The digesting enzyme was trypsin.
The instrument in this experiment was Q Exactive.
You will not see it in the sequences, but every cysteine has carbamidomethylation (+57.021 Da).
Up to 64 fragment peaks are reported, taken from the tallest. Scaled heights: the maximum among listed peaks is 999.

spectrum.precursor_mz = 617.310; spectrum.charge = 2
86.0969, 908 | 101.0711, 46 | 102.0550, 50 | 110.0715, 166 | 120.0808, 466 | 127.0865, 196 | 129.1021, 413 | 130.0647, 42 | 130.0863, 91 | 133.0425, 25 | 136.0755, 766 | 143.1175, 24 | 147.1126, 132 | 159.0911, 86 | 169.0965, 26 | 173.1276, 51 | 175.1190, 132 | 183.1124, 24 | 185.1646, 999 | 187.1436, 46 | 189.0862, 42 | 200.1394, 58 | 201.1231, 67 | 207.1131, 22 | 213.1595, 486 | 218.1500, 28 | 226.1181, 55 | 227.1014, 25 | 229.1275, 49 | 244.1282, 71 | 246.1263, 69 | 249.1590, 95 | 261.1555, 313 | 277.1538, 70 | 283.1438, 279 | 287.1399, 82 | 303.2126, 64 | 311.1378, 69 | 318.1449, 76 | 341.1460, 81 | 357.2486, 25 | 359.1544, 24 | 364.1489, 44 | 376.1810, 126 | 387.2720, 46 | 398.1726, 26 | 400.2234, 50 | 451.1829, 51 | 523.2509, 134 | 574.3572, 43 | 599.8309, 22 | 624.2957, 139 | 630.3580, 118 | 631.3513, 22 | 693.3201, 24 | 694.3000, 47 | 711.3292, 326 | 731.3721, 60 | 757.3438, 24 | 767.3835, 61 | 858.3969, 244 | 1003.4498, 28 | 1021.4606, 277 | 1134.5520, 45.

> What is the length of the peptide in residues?
The peptide has 10 residues.

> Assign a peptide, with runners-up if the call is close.
VLYFSTFDNK
Confidence in the match: firm, 99%

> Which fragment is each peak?
86.0969 -> Imm-L/I, 120.0808 -> Imm-F, 129.1021 -> y(1)-H2O, 130.0863 -> y(1)-NH3, 136.0755 -> Imm-Y, 147.1126 -> y(1), 185.1646 -> a(2), 189.0862 -> internal ST, 213.1595 -> b(2), 244.1282 -> y(2)-NH3, 249.1590 -> internal LY-CO, 261.1555 -> y(2), 277.1538 -> internal LY, 283.1438 -> internal YF-CO, 311.1378 -> internal YF, 359.1544 -> y(3)-NH3, 364.1489 -> internal TFD, 376.1810 -> y(3), 398.1726 -> internal YFS, 451.1829 -> internal STFD, 523.2509 -> y(4), 624.2957 -> y(5), 693.3201 -> y(6)-H2O, 694.3000 -> y(6)-NH3, 711.3292 -> y(6), 858.3969 -> y(7), 1003.4498 -> y(8)-H2O, 1021.4606 -> y(8), 1134.5520 -> y(9)

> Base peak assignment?
The peak at m/z 185.1646 is the ion a(2), which here means the first 2 residues (VL), charge 1+, minus CO.

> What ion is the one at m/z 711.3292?
At m/z 711.3292: y(6), corresponding to the last 6 residues (STFDNK), charge 1+.

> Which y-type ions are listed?
y1, y2, y3, y4, y5, y6, y7, y8 and y9.

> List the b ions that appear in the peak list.
b2.